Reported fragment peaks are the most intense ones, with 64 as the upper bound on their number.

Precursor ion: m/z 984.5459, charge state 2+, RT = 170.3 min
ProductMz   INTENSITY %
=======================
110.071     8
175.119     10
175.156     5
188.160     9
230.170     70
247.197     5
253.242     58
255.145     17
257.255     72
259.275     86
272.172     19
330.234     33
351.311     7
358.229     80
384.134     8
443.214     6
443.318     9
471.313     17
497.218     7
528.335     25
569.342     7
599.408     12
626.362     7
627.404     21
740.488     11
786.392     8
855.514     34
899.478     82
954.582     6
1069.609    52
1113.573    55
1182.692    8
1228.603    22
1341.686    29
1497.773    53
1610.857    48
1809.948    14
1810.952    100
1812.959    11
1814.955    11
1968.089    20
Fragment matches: 175.12 is y1, 272.17 is y2, 569.34 is y5, 626.36 is y6, 786.39 is y7, 899.48 is y8, 1113.57 is y10, 1228.60 is y11, 1341.69 is y12, 1497.77 is y14, 1610.86 is y15, 358.23 is b1, 471.31 is b2, 528.34 is b3, 627.40 is b4, 740.49 is b5, 855.51 is b6, 954.58 is b7, 1069.61 is b8, 1182.69 is b9, 255.15 is y2-NH3, 330.23 is a1, 443.32 is a2, 599.41 is a4, 1968.09 is parent, 443.21 is internal LDVD, 230.17 is tag ion
Peptide call: [TMT6plex]-QIGVLDVDIC[Carbamidomethyl]GPSIPR
Chance of being right: 0.99
Mods: a TMT 6/10/11-plex tag on the N-terminus and carbamidomethylation on C10
Formula: C83[13C]4H147N22[15N]O26S
Precursor error: +3.0 ppm
Explained intensity: 65%
Neutral mass: 1967.077 Da

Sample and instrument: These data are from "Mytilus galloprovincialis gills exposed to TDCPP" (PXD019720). Species sampled: Mytilus galloprovincialis. Recorded for this sample: run type: fraction series; material: gills; mixed conditions: control, solvent control (acetone) and TDCPP 10 µg/L at 7 and 28 days; extract: high pH reversed-phase peptide fraction; fraction: fraction 5. The peptides come from proteins digested with trypsin. The mass spectrometer used for acquisition was LTQ Orbitrap Elite.